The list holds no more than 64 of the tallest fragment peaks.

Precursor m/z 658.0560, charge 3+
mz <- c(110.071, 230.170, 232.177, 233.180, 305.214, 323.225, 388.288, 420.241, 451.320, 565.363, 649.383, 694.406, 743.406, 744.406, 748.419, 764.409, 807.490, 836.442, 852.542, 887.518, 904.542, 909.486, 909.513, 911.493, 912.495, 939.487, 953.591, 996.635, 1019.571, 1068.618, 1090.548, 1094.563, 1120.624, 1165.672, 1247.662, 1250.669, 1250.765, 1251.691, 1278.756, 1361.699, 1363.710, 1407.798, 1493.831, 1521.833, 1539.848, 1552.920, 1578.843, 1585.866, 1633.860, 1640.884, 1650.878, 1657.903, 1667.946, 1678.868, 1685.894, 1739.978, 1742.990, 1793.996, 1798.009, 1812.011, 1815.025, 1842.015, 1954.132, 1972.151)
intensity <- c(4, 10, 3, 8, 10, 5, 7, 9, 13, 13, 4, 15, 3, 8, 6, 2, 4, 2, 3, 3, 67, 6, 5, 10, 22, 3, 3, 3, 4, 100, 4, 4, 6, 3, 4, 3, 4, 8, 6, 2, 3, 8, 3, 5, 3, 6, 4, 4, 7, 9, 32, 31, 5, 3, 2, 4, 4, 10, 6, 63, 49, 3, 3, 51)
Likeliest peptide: [TMTpro]-DK[TMTpro]TDPLENK[TMTpro]
Conf.: 99%
Modified residues: a TMTpro tag on the N-terminus, a TMTpro tag on K2 and a TMTpro tag on K9
Molecular formula: C68[13C]21H149N15[15N]6O27
Precursor error: +0.2 ppm
Intensity explained: 47%
Cleavages seen: 8 of 8
Protein: Calcium/calmodulin-dependent protein kinase type IV (Camk4, P13234)
Assigned peaks: 451.32 y1, 565.36 y2, 694.41 y3, 807.49 y4, 904.54 y5, 1019.57 y6, 1120.62 y7, 1552.92 y8, 420.24 b1, 852.54 b2, 953.59 b3, 1068.62 b4, 1165.67 b5, 1278.76 b6, 1407.80 b7, 1521.83 b8, 887.52 y5-17, 1250.77 a6, 1972.15 parent, 649.38 int(K[TMTpro]TD), 305.21 cleaved tag

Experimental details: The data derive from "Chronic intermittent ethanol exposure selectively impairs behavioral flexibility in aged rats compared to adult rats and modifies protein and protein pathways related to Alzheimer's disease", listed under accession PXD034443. Species sampled: Rattus norvegicus. The sample: material: hippocampus; time: aged (70 weeks old at start); tmt mix: ethanol gavage and water gavage rats; fraction: 24. Digestion protease: trypsin. Source instrument: Q Exactive HF.